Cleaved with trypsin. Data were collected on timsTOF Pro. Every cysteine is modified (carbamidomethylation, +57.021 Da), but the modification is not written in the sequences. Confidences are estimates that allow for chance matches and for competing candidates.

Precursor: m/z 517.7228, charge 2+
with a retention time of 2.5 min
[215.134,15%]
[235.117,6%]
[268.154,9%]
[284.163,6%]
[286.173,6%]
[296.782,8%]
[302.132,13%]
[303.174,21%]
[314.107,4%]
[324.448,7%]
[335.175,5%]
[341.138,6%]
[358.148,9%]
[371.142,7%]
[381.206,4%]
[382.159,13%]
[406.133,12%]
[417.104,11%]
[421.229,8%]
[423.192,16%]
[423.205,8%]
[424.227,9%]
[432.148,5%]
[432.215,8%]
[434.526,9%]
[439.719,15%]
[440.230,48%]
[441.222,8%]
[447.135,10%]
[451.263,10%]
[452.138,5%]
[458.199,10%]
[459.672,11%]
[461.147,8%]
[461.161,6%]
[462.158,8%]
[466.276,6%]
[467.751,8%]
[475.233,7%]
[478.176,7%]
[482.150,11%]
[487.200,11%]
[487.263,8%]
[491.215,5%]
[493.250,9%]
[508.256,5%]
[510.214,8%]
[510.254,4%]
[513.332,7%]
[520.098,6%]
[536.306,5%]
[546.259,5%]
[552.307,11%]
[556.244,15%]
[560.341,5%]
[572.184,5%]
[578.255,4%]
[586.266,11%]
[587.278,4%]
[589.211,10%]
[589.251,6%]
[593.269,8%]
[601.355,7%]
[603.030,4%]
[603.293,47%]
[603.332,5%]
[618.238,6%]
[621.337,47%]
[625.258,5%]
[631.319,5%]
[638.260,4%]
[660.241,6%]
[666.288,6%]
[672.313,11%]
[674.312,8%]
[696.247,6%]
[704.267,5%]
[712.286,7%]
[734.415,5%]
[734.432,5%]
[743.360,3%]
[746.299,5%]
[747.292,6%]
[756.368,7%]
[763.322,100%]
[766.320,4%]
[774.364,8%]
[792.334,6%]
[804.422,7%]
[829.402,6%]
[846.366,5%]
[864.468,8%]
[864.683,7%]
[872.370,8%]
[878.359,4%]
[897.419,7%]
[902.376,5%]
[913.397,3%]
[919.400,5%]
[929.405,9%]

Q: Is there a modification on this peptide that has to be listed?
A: No, none.

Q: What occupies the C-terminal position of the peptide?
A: The residue is arginine (R).

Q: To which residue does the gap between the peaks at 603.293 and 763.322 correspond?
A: The step is 160.029; cysteine (C) with carbamidomethylation has residue mass 160.031 and matches it.

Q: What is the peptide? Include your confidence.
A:
1. DGVCYHQR (98%)

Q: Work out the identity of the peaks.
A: y2 303.17; y5^2 382.16; y3-NH3 423.21; b4 432.15; y3 440.23; y4-NH3 586.27; CYHQ internal 589.21; y4 603.29; y5-NH3 746.30; y5 763.32; y7-NH3 902.38; y7 919.40